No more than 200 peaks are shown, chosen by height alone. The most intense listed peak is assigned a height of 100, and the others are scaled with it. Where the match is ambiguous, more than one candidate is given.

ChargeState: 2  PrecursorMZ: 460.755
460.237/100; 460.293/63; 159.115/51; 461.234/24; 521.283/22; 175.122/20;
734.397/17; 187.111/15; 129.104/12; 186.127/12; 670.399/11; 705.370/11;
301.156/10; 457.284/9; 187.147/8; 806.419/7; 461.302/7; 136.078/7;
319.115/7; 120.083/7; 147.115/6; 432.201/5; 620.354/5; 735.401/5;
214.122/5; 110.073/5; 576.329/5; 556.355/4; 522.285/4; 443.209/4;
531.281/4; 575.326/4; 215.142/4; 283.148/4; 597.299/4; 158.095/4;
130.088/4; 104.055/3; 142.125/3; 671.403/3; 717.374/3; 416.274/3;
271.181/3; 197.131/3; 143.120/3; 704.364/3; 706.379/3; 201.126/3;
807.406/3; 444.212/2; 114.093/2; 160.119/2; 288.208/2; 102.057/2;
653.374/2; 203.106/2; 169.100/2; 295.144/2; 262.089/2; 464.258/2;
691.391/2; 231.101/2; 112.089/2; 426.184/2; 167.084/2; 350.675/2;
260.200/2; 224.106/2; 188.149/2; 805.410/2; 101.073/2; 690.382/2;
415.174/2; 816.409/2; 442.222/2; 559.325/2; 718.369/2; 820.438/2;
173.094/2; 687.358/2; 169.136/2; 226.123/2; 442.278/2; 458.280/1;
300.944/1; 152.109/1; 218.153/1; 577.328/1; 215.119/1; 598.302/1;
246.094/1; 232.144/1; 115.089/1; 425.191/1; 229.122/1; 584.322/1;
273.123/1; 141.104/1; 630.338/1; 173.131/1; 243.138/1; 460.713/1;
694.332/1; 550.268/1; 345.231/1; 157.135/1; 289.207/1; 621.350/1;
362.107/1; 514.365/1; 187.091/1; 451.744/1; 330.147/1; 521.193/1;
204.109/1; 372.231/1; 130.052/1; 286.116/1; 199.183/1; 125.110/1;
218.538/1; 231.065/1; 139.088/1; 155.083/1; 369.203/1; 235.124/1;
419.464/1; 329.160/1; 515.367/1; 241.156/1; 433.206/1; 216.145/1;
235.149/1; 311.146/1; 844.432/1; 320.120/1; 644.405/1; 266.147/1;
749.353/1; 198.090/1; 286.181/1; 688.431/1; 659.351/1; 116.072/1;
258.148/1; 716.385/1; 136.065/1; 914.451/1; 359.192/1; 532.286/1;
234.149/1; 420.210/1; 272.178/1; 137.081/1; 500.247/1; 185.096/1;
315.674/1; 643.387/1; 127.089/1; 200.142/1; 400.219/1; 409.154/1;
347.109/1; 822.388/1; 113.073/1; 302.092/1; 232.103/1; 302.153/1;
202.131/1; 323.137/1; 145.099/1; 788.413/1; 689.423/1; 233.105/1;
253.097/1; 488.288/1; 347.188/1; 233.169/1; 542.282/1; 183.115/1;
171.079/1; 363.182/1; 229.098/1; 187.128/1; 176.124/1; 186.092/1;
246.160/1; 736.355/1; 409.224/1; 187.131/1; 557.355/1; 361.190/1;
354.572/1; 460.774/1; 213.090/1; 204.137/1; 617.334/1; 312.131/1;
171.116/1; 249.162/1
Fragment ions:
| m/z | ion |
|---|---|
| 147.12 | y1 |
| 260.20 | y2 |
| 464.26 | y4 |
| 521.28 | y5 |
| 620.35 | y6 |
| 734.40 | y7 |
| 187.11 | b2 |
| 301.16 | b3 |
| 129.10 | y1-H2O |
| 130.09 | y1-NH3 |
| 457.28 | y5-CH4SO |
| 556.36 | y6-CH4SO |
| 670.40 | y7-CH4SO |
| 717.37 | y7-NH3 |
| 359.19 | y7-NH3++ |
| 169.10 | b2-H2O |
| 283.15 | b3-H2O |
| 159.12 | a2 |
| 451.74 | parent-H2O++ |
| 214.12 | internal VGG |
| 262.09 | internal GGM[+15.9949] |
| 104.06 | imm M |
| 160.12 | a2 M+1 |
| 522.29 | y5 M+1 |
| 557.36 | y6-CH4SO M+1 |
| 671.40 | y7-CH4SO M+1 |
| 735.40 | y7 M+1 |
Suggested sequence: SVNVGGM[+15.9949]LK
Posterior probability: 99%
Mods: oxidation on M7
Molecular formula: C38H69N11O13S
Bond coverage: 6 of 8
Stretches of unproven order: S1-V2, G6-M7

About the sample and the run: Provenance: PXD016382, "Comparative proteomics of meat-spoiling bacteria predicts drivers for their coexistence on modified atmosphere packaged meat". Recorded for this sample: material: bacterial cells; medium: meat simulation medium; time: exponential growth phase. Protein cleavage by trypsin. Spectra were acquired by HCD fragmentation; the instrument was Q Exactive HF-X.